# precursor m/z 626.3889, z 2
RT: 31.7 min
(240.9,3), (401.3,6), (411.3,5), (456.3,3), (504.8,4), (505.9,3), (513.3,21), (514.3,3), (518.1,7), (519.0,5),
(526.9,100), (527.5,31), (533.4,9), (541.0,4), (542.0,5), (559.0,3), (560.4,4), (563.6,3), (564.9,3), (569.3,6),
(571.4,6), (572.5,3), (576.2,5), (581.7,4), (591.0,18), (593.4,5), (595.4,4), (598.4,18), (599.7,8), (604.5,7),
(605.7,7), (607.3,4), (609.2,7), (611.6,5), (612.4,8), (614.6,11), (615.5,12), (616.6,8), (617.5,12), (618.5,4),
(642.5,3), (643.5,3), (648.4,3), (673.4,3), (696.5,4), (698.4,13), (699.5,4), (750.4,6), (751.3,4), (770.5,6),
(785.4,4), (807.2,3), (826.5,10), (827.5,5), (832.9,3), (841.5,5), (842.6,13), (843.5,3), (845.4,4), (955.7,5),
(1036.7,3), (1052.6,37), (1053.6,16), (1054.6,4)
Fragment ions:
ion	m/z
y3 +LIR	401.3
y5 +AV	571.4
y6 +A	642.5
y7 +Q	770.5
y8 +A	841.5
y9 +N	955.7
y10 +P	1052.6
y10 2+	526.9
y11 2+ +K	591.0
b4	411.3
b6-NH3	593.4
prec-H2O 2+	617.5
y5 isotope	572.5
y10 isotope	1053.6
Call: AKPNAQAAVLIR
ID confidence: 99%
Elemental formula: C55H98N18O15
Precursor mass error: +13.8 ppm
Backbone bonds with an ion: 8 of 11
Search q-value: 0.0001
Measured neutral mass: 1250.763 Da

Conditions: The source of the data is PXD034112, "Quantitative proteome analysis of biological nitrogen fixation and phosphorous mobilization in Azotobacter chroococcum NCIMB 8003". Sample details: organism: Azotobacter chroococcum; strain: NCIMB 8003; material: cells. Digestion was done with trypsin. These are CID spectra acquired on Orbitrap Fusion. The fragment scans are low resolution (about ±0.5 m/z).